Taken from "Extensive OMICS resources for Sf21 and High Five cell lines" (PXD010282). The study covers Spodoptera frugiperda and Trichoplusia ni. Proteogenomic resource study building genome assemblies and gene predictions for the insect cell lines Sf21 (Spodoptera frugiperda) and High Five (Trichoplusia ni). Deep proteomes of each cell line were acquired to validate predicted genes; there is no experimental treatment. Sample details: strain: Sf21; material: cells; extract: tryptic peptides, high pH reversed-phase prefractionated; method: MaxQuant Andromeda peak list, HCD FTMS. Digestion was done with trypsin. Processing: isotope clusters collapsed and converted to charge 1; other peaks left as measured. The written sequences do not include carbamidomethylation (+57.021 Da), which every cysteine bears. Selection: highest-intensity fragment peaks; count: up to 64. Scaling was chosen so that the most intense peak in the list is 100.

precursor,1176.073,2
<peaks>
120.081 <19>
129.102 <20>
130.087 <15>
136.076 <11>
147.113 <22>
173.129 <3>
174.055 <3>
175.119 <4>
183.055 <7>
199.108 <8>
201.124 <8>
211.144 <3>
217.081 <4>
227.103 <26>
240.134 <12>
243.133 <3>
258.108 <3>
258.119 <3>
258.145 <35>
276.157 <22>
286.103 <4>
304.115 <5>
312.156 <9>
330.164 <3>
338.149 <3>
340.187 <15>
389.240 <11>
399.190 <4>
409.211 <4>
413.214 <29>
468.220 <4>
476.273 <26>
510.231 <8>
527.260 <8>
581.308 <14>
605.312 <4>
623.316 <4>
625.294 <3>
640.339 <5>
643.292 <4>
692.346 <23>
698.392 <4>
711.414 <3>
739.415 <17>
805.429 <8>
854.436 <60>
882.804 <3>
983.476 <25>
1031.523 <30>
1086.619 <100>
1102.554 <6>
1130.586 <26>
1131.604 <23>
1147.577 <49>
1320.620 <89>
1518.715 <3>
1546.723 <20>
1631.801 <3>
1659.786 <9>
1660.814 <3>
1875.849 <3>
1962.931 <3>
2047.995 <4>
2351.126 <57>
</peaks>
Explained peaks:
147.11: y(1)
276.16: y(2)
389.24: y(3)
476.27: y(4)
605.31: y(5)
692.35: y(6)
805.43: y(7)
1031.52: y(9)
625.29: y(10)++
711.41: b(6)
1102.55: b(9)
1320.62: b(10)
1546.72: b(12)
1659.79: b(13)
1875.85: b(15)
1962.93: b(16)
129.10: y(1)-H2O
130.09: y(1)-NH3
258.15: y(2)-H2O
1518.72: a(12)
1631.80: a(13)
2351.13: p
286.10: internal-SES-H2O
304.12: internal-SES
312.16: internal-EIS-H2O
330.16: internal-EIS
340.19: internal-PEI
643.29: internal-PEISES
120.08: immonium F
Call: RLDNIVDEFW(+31.99)PEISESIEK (90%)
Mods: dioxidation on W10; Chemical formula: C104H159N25O37; Theoretical neutral mass: 2350.1329 Da; Backbone bonds with an ion: 10 of 18; Protein match: 26S proteasome non-ATPase regulatory subunit 1 (LOC118267453, A0A2H1W0Q6); Protein positions: 27-45